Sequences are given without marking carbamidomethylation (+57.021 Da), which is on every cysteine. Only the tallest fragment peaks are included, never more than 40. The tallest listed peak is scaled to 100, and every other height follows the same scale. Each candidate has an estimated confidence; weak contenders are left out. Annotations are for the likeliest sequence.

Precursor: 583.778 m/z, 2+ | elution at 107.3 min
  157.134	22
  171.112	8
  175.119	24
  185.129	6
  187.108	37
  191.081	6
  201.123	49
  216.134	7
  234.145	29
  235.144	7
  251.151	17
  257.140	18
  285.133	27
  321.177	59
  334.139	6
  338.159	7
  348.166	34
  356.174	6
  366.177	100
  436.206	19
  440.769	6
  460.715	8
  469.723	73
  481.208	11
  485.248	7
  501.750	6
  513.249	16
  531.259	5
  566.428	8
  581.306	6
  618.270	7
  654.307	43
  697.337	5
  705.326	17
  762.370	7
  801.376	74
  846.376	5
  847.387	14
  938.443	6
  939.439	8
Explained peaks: y2 at 234.15, y3 at 321.18, y4 at 436.21, y6 at 654.31, y7 at 801.38, y8 at 938.44, y8++ at 469.72, b3 at 366.18, b4 at 513.25, b7 at 846.38, y2-H2O at 216.13, y8-H2O++ at 460.72, b3-H2O at 348.17, a2 at 201.12, a4 at 485.25, internal LH at 251.15, internal HF-CO at 257.14, internal HF at 285.13, internal AFD at 334.14, internal HFA at 356.17, internal FAFD at 481.21
Candidate peptides:
  DLHFAFDSSK - 99%
Modifications: none
Molecular formula: C53H75N13O17
Calculated monoisotopic mass: 1165.5404 Da
Share of listed intensity explained: 75%
Source protein: Probable outer membrane protein (PA1041, Q9I4T3)

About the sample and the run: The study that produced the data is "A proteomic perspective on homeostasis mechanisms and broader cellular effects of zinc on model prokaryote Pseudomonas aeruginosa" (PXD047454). This one is from Pseudomonas aeruginosa PAO1. Recorded for this sample: material: cells; medium: M9 minimal medium; time: 16 h (mid-log phase). The digestion used trypsin. The mass spectrometer was Q Exactive.